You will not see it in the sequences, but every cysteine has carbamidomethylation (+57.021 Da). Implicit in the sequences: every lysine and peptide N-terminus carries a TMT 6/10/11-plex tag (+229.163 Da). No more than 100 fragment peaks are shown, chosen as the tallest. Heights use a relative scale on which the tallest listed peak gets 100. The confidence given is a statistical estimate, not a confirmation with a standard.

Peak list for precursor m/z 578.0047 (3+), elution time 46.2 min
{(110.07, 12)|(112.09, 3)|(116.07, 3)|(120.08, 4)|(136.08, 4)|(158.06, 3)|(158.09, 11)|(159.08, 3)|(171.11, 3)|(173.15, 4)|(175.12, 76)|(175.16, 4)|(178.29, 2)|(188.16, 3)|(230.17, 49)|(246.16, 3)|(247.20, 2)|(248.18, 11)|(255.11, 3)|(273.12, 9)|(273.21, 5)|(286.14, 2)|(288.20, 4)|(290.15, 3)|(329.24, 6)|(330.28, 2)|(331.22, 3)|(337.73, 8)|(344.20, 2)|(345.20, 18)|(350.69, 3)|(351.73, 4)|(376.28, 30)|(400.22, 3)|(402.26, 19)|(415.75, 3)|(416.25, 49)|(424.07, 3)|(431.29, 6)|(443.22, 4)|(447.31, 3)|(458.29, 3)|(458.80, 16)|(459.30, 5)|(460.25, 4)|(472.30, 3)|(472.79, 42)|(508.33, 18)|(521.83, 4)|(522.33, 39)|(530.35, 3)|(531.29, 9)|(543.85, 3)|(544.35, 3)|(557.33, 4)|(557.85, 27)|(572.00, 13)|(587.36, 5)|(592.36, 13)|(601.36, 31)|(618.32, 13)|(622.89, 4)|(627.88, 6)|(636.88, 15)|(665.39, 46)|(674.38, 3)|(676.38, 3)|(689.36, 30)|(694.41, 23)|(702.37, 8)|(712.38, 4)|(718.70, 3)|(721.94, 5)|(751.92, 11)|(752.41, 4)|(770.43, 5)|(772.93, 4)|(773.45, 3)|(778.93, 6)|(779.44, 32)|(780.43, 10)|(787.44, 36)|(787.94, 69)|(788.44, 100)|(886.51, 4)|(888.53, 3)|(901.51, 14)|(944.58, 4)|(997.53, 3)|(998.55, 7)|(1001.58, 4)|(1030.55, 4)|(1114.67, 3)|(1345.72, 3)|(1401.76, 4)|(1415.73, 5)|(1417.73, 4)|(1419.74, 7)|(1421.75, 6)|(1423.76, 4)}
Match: DKELVASAGLDR (99%)
PTMs: only the fixed ones
Precursor mass error: -0.6 ppm
Matched intensity: 52%
Backbone bonds with an ion: 11 of 11
Precursor neutral mass: 1730.992 Da
Order not fixed by the main ion series: none
Marked peaks: y1 +R = 175.12 | y2 +D = 290.15 | y4 +GL = 460.25 | y5 +A = 531.29 | y6 +S = 618.32 | y7 +A = 689.36 | y9 +LV = 901.51 | y10 +E = 1030.55 | y11²⁺ +K = 694.41 | b1 +D = 345.20 | b2²⁺ +K = 351.73 | b3²⁺ +E = 416.25 | b4 +L = 944.58 | b4²⁺ = 472.79 | b5²⁺ +V = 522.33 | b6²⁺ +A = 557.85 | b7²⁺ +S = 601.36 | b8²⁺ +A = 636.88 | b9²⁺ +G = 665.39 | b10²⁺ +L = 721.94 | b11²⁺ +D = 779.44 | y1-NH3 = 158.09 | y2-NH3 = 273.12 | y4-NH3 = 443.22 | b7-H2O²⁺ = 592.36 | b8-H2O²⁺ = 627.88 | precursor-H2O³⁺ = 572.00 | AS internal = 159.08 | VA internal = 171.11 | GLD internal = 286.14 | immonium R-NH3 = 112.09 | intact tag = 230.17

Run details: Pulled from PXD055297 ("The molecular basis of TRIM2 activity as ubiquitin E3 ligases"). Species listed for the study: Homo sapiens and Mus musculus. Cleavage enzyme: trypsin. Fragmentation used: HCD.